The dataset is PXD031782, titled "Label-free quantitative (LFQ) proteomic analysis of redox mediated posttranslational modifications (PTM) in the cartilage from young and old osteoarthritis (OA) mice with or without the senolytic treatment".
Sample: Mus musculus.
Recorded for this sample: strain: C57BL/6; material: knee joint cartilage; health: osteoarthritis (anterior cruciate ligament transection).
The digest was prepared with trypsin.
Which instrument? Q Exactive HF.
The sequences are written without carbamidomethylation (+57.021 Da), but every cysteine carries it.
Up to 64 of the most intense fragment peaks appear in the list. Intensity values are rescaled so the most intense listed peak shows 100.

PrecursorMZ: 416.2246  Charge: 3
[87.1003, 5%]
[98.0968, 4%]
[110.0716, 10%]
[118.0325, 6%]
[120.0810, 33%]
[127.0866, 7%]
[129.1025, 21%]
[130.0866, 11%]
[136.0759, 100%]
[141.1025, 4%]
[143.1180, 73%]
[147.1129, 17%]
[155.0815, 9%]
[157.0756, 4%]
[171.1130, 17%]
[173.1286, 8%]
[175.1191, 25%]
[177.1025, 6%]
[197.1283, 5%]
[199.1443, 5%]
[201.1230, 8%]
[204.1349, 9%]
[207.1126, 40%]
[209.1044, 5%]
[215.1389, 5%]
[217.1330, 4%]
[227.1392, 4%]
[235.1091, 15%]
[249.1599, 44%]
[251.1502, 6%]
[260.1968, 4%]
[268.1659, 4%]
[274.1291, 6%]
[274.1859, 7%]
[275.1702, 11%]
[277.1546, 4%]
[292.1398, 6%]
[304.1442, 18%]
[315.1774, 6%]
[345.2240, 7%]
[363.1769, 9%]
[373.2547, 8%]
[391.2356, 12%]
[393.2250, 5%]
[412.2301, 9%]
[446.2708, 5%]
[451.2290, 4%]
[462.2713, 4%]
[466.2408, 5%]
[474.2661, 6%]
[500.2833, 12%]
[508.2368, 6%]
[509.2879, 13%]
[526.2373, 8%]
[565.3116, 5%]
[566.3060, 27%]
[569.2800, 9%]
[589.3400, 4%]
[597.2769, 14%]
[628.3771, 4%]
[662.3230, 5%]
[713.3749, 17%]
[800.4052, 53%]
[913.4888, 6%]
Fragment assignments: 136.0759 Imm-Y, 143.1180 a2, 800.4052 y8, 249.1599 int(YI-28), 207.1126 int(AY-28), 120.0810 Imm-F, 566.3060 y6, 129.1025 y1-18, 713.3749 y7, 147.1129 y1, 171.1130 b2, 235.1091 int(AY), 509.2879 y5, 130.0866 y1-17, 275.1702 y3, 110.0716 Imm-H, 363.1769 int(GPHA), 204.1349 y2, 155.0815 int(GP), 412.2301 y4, 201.1230 int(IS), 173.1286 int(IS-28), 127.0866 int(GP-28), 913.4888 y9, 292.1398 int(GPH), 209.1044 int(HA), 277.1546 int(YI)
Best candidate: VAYISFGPHAGK, 99%
PTMs: none
Precursor mass error: +1.1 ppm
Share of listed intensity explained: 70%
Bonds covered: 10 of 11
Observed mass: 1245.652 Da
Stretches of unproven order: V1-A2